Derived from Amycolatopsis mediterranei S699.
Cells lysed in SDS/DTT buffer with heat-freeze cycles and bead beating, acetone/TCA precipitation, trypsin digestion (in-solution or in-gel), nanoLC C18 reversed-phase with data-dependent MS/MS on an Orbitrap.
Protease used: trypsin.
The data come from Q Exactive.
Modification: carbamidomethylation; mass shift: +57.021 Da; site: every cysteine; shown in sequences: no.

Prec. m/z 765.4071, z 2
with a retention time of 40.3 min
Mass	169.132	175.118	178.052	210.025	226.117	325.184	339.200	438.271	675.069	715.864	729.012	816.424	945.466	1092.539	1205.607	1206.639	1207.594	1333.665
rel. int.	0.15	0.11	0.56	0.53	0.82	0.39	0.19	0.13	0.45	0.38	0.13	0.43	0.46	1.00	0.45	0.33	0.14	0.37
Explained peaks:
175.118	y1+
816.424	y7+
945.466	y8+
1092.539	y9+
1205.607	y10+
1333.665	y11+
715.864	y12++
325.184	b3+
438.271	b4+
169.132	a2+
226.117	int PQ
339.200	int PQI
Proposed sequence: VPQIFEGTNQIQR (prob. 99%)
Mods: none
Formula: C67H108N20O21
Matched intensity: 69%
Protein match: Acyl-CoA dehydrogenase domain-containing protein (RAM_43275, A0A9R0P6I2)
Residues: 356-368
Neutral mass: 1528.800 Da
Residues the ladder does not order: G7-Q12